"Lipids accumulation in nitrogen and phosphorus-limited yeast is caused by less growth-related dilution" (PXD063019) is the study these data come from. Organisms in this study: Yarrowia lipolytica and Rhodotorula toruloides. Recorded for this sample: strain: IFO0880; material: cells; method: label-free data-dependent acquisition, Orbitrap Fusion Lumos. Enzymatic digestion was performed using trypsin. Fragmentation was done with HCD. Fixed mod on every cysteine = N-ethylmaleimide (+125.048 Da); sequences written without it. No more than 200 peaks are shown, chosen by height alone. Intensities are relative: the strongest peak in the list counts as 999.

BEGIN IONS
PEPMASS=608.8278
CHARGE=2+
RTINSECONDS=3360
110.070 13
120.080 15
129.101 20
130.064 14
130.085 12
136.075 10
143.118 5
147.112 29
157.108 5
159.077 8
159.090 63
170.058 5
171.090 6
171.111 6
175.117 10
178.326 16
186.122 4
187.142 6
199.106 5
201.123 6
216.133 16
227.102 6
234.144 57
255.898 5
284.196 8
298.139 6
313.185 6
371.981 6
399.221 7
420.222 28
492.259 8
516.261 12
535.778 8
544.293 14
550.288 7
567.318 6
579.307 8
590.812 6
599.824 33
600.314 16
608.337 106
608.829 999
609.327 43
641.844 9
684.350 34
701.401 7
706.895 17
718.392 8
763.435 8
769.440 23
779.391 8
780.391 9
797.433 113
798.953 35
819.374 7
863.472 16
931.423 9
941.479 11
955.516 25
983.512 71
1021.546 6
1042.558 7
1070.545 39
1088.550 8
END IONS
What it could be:
  RVEMPALWSK - 98%
Elemental formula: C55H89N15O14S
Error: -1.9 ppm
Matched intensity: 78%
Cleavages seen: 5 of 9
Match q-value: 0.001
Observed mass: 1215.641 Da
Order not fixed by the main ion series: R1-M4, P5-A6
Fragment matches:
ion	m/z
y1-H2O+	129.10
y1-NH3+	130.09
y1+	147.11
imm W	159.09
y2-H2O+	216.13
y2+	234.14
b7++	399.22
y3+	420.22
b8++	492.26
b4+	516.26
b9++	535.78
prec-H2O++	599.82
prec-NH3++	600.31
prec++	608.83
prec++ iso1	609.33
b6+	684.35
y6+	701.40
a7+	769.44
b7+	797.43
a8+	955.52
b8+	983.51
b9+	1070.55